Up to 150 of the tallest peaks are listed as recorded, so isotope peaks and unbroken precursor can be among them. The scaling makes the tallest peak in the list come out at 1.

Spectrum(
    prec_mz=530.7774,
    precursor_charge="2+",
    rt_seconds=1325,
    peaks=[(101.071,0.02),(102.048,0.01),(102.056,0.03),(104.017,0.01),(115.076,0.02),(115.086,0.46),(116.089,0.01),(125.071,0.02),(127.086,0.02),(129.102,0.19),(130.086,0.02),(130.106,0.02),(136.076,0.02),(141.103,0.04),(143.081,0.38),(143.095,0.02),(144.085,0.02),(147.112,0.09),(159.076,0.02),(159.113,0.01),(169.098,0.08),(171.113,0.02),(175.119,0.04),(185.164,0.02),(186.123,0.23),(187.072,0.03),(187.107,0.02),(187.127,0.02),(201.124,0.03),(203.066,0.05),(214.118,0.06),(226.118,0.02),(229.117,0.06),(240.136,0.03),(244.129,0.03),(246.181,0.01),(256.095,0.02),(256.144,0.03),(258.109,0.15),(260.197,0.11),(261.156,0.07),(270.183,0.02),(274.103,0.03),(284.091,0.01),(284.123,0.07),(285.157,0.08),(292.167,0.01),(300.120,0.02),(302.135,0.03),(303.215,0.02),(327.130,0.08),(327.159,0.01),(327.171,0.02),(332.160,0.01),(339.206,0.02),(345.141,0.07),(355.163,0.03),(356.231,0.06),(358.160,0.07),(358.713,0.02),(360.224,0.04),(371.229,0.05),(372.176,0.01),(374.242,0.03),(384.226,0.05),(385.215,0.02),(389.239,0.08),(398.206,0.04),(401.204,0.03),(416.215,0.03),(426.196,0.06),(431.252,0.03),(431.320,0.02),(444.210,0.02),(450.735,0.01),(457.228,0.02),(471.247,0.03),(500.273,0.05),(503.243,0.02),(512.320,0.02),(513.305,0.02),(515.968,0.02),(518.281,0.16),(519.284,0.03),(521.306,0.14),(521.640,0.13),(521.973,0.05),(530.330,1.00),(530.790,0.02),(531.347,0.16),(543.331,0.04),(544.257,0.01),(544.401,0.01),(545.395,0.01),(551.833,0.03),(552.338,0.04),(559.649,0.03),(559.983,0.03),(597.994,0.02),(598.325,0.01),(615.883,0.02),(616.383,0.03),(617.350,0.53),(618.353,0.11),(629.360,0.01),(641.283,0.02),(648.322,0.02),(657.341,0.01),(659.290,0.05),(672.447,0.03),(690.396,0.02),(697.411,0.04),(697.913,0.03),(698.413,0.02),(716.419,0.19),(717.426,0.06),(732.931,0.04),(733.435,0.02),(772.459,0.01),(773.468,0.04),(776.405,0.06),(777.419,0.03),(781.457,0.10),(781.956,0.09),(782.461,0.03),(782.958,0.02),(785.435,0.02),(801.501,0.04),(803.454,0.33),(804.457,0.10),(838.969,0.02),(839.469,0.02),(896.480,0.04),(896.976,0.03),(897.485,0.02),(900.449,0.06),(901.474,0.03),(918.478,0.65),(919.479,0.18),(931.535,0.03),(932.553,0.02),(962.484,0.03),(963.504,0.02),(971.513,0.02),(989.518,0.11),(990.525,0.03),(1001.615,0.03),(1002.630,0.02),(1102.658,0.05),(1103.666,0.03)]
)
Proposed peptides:
1) AADSVVEELK | very likely
Elemental formula: C45H77N11O18
Monoisotopic mass: 1059.5448 Da
Precursor mass error: -4.3 ppm
Intensity explained: 54%
Source protein: Chaperonin GroEL (groEL, B2UKV8)
Residues: 122-131
Taxon: Akkermansia muciniphila
Precursor neutral mass: 1059.540 Da
Peak identities:
918.478  y8
617.350  y5
115.086  a2
143.081  b2
803.454  y7
716.419  y6
129.102  y1-H2O
919.479  y8+i
518.281  y4
258.109  b3
989.518  y9
618.353  y5+i
260.197  y2
804.457  y7+i
147.112  y1
389.239  y3
169.098  internal SV-H2O
327.130  b4-H2O
358.160  internal VEE
284.123  internal DSV-H2O
345.141  b4
717.426  y6+i
426.196  b5-H2O
229.117  internal VE
203.066  internal DS
371.229  y3-H2O
500.273  y4-H2O
187.072  internal AD
201.124  internal VE-CO
302.135  internal DSV
990.525  y9+i
401.204  internal DSVV
416.215  a5
102.056  immonium E
274.103  internal ADS
519.284  y4+i
471.247  internal VEEL
130.086  y1-NH3
187.107  internal SV
159.076  internal AD-CO
457.228  internal VVEE
256.095  internal ADS-H2O
130.106  y1-H2O+i
785.435  y7-H2O
125.071  b2-H2O
444.210  b5
971.513  y9-H2O
144.085  b2+i
358.713  y6²⁺
372.176  internal EEL
116.089  a2+i
450.735  y8-H2O²⁺
159.113  internal SV-CO

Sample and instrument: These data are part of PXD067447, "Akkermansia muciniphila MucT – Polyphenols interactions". The sample was sourced from Akkermansia muciniphila ATCC BAA-835. The sample: strain: MucT (ATCC BAA-835); material: cells; medium: basal medium; treatment: vehicle control; time: 12 h. The peptides result from digestion with trypsin. Spectra were recorded on Orbitrap Exploris 480 using HCD fragmentation.